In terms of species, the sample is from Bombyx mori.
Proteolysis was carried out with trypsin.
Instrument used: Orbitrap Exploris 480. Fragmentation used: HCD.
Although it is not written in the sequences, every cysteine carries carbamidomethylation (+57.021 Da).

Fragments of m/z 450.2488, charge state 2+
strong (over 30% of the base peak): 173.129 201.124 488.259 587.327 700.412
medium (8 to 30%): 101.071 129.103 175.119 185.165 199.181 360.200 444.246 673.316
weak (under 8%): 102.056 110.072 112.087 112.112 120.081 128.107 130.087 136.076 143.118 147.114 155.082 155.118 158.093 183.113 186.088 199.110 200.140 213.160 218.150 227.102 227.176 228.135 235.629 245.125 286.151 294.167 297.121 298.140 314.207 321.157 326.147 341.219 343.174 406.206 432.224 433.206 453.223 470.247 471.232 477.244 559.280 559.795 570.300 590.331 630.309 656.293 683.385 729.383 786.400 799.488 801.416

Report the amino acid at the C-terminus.
K, lysine.

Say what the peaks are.
147.114,y_1+
218.150,y_2+
444.246,y_4+
673.316,y_6+
786.400,y_7+
227.176,b_2+
341.219,b_3+
129.103,y_1-H2O+
130.087,y_1-NH3+
200.140,y_2-H2O+
201.124,y_2-NH3+
656.293,y_6-NH3+
199.181,a_2+
102.056,immonium E

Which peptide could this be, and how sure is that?
LINDPEAK
Probability correct: 90%
Close rivals: none

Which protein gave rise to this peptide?
Similar to carboxypeptidase B (100301505, B9X251), residues 195 to 202.